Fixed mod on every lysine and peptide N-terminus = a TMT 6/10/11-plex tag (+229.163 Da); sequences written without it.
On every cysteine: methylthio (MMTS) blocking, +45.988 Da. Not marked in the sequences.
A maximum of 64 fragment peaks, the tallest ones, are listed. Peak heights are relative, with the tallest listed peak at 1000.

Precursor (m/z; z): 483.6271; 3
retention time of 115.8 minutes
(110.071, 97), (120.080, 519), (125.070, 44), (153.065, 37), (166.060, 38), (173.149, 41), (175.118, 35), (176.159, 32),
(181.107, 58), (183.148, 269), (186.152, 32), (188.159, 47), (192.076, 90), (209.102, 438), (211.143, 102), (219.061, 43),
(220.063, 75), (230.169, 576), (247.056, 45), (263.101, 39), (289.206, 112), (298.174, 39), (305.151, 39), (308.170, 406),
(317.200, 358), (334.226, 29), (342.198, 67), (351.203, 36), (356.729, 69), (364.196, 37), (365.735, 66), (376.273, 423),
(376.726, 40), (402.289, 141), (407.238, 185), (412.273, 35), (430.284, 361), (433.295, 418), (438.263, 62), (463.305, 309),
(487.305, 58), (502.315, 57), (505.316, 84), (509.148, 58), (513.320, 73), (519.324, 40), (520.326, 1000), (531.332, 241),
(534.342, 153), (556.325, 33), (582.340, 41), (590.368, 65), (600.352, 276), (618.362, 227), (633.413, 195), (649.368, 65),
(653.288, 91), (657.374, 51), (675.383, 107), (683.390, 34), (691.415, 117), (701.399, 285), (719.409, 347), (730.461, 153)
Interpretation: SITSTPLSGK - confident
PTMs: only the fixed ones; Monoisotopic mass: 1447.8652 Da; Error: -3.9 ppm; Explained intensity: 62%; Cleavages seen: 9 of 9; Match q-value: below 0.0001; Measured neutral mass: 1447.859 Da; Residues the ladder does not order: none
Peak assignments:
(110.071, 97) = ?, (120.080, 519) = ?, (125.070, 44) = ?, (153.065, 37) = ?, (166.060, 38) = ?, (173.149, 41) = ?, (175.118, 35) = ?, (176.159, 32) = ?,
(181.107, 58) = ?, (183.148, 269) = internal PL-CO, (186.152, 32) = ?, (188.159, 47) = ?, (192.076, 90) = ?, (209.102, 438) = ?, (211.143, 102) = internal PL, (219.061, 43) = ?,
(220.063, 75) = ?, (230.169, 576) = intact tag, (247.056, 45) = ?, (263.101, 39) = ?, (289.206, 112) = a1, (298.174, 39) = internal PLS, (305.151, 39) = ?, (308.170, 406) = ?,
(317.200, 358) = b1, (334.226, 29) = ?, (342.198, 67) = ?, (351.203, 36) = ?, (356.729, 69) = y5-H2O²⁺, (364.196, 37) = ?, (365.735, 66) = y5²⁺, (376.273, 423) = y1,
(376.726, 40) = ?, (402.289, 141) = a2, (407.238, 185) = ?, (412.273, 35) = b2-H2O, (430.284, 361) = b2, (433.295, 418) = y2, (438.263, 62) = ?, (463.305, 309) = ?,
(487.305, 58) = ?, (502.315, 57) = y3-H2O, (505.316, 84) = ?, (509.148, 58) = ?, (513.320, 73) = b3-H2O, (519.324, 40) = ?, (520.326, 1000) = y3, (531.332, 241) = b3,
(534.342, 153) = ?, (556.325, 33) = ?, (582.340, 41) = ?, (590.368, 65) = a4, (600.352, 276) = b4-H2O, (618.362, 227) = b4, (633.413, 195) = y4, (649.368, 65) = ?,
(653.288, 91) = ?, (657.374, 51) = ?, (675.383, 107) = ?, (683.390, 34) = ?, (691.415, 117) = a5, (701.399, 285) = b5-H2O, (719.409, 347) = b5, (730.461, 153) = y5

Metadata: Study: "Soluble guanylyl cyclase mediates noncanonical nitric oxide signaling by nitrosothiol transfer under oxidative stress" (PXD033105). Species in the dataset: Mus musculus and Rattus norvegicus. Digest: trypsin. Acquisition instrument: Q Exactive HF.